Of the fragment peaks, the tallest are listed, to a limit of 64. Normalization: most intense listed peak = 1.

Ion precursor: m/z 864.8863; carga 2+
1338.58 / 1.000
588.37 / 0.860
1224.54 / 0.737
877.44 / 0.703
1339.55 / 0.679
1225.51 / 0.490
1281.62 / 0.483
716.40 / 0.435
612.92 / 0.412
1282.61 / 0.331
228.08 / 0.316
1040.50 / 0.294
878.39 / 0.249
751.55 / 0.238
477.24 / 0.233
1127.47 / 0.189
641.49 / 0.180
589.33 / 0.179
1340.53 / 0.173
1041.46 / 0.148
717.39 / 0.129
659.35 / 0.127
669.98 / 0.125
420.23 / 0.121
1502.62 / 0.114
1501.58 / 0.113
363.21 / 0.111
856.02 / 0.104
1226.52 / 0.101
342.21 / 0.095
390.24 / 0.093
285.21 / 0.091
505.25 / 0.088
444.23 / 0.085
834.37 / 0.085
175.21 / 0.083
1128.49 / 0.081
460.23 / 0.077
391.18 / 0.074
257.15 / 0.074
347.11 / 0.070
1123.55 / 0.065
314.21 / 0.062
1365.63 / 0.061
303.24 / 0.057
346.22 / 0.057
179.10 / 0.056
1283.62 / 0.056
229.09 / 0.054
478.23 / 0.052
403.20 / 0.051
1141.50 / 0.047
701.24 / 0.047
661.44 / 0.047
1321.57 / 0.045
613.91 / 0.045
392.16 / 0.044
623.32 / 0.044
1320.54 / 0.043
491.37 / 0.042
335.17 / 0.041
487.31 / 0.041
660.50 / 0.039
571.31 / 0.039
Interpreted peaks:
* 175.21 = y1
* 303.24 = y2
* 390.24 = y3
* 491.37 = y4
* 588.37 = y5
* 659.35 = y6
* 716.40 = y7
* 877.44 = y8
* 1040.50 = y9
* 1127.47 = y10
* 1224.54 = y11
* 612.92 = y11++
* 1281.62 = y12
* 641.49 = y12++
* 1338.58 = y13
* 669.98 = y13++
* 1501.58 = y14
* 751.55 = y14++
* 228.08 = b3
* 391.18 = b4
* 505.25 = b6
* 1141.50 = b12
* 285.21 = y2-H2O
* 571.31 = y5-NH3
* 1320.54 = y13-H2O
* 487.31 = b6-H2O
* 834.37 = b9-H2O
* 1123.55 = b12-H2O
* 363.21 = a4
* 420.23 = a5
* 477.24 = a6
* 856.02 = prec-H2O++
* 589.33 = y5 isotope
* 660.50 = y6 isotope
* 717.39 = y7 isotope
* 878.39 = y8 isotope
* 1041.46 = y9 isotope
* 1128.49 = y10 isotope
* 1225.51 = y11 isotope
* 1282.61 = y12 isotope
* 1502.62 = y14 isotope
Best candidate: GGLYGGPSYC[Carboxymethyl]GAPTSQR
Match probability: 99%
PTMs: carboxymethylation on C10
Elemental formula: C73H109N21O26S
Precursor error: +0.4 ppm
Matched intensity: 82%
Backbone bonds with an ion: 14 of 16
Observed mass: 1727.758 Da

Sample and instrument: The peptides come from proteins digested with trypsin. Data were collected with HCD fragmentation on Orbitrap Fusion Lumos. MS2 resolution: low (0.5 m/z tolerance).